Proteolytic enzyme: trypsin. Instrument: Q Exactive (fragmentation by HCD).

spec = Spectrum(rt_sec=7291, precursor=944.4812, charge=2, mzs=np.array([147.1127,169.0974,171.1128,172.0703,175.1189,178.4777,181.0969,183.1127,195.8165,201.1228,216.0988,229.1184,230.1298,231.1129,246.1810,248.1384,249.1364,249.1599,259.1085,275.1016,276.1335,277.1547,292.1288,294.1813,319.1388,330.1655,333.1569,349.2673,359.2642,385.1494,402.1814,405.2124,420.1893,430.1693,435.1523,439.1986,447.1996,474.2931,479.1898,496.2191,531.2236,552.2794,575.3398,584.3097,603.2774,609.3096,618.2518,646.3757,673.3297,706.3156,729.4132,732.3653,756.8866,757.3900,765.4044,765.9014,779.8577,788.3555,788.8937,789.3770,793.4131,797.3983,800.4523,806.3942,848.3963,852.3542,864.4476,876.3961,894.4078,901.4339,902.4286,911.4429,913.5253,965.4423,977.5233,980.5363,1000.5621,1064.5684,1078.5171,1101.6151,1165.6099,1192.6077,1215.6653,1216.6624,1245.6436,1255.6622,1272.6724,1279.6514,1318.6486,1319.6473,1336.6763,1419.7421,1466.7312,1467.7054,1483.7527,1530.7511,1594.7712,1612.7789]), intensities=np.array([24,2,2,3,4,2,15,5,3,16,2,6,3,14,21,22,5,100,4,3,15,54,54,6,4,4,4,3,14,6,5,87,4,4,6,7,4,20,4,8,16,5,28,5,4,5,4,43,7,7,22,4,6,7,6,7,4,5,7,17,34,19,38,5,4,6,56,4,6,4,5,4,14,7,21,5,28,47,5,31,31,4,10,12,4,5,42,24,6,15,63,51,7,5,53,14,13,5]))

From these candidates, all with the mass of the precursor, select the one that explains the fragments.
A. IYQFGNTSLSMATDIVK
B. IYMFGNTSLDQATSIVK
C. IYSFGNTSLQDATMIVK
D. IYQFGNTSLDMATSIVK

Pick A, IYQFGNTSLSMATDIVK. Matched fragment ions of the b and y series: 18 for A, 5 for B, 5 for C and 16 for D.

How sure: 0.99
Marked peaks:
- 147.1127: y1
- 246.1810: y2
- 359.2642: y3
- 474.2931: y4
- 575.3398: y5
- 646.3757: y6
- 864.4476: y8
- 977.5233: y9
- 1064.5684: y10
- 1165.6099: y11
- 1279.6514: y12
- 1336.6763: y13
- 1483.7527: y14
- 806.3942: y15^2+
- 277.1547: b2
- 405.2124: b3
- 552.2794: b4
- 609.3096: b5
- 1318.6486: y13-H2O
- 1319.6473: y13-NH3
- 1466.7312: y14-NH3
- 1594.7712: y15-NH3
- 797.3983: y15-H2O^2+
- 706.3156: b6-NH3
- 894.4078: b8-NH3
- 249.1599: a2
- 172.0703: int. GN
- 183.1127: int. SL-H2O
- 201.1228: int. SL
- 216.0988: int. NT
- 229.1184: int. DI
- 248.1384: int. QF-CO
- 276.1335: int. QF
- 292.1288: int. YQ
- 319.1388: int. FGN
- 330.1655: int. TDI
- 333.1569: int. QFG
- 420.1893: int. FGNT
- 439.1986: int. YQF
- 447.1996: int. QFGN
- 496.2191: int. YQFG